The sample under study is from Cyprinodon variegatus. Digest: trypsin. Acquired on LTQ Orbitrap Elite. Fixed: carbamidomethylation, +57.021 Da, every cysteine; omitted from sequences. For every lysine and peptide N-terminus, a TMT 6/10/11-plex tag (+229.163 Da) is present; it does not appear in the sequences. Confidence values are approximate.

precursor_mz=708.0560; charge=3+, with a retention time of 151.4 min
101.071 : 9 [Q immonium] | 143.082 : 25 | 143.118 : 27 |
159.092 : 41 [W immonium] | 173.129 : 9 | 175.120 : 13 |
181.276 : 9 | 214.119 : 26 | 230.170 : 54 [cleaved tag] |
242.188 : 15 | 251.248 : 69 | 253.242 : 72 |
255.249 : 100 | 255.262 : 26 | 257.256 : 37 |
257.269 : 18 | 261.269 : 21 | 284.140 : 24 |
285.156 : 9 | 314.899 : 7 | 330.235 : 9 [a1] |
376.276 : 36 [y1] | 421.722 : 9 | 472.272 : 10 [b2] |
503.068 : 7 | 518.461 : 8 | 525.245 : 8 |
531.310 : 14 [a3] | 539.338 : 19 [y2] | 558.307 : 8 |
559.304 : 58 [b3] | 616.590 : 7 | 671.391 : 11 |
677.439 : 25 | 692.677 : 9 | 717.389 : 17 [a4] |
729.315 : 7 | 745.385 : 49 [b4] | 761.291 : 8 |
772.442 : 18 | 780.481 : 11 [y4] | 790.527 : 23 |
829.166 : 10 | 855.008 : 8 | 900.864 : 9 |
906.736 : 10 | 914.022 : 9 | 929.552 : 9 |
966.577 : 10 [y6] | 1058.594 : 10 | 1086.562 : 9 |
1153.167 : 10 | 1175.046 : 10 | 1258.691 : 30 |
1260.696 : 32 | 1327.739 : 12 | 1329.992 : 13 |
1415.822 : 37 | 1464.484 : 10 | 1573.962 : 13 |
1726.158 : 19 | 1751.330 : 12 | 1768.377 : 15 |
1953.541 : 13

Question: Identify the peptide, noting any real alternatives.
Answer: QNSWPWQVSLQYK (99%)

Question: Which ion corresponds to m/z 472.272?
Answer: The m/z 472.272 peak is b2, meaning the first 2 residues (QN), charge 1+.

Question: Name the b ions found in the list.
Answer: b2, b3 and b4.

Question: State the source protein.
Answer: pancreatic elastase II (A0A3Q2DT34), residues 36 to 48 (other genes whose proteins hold it: 1).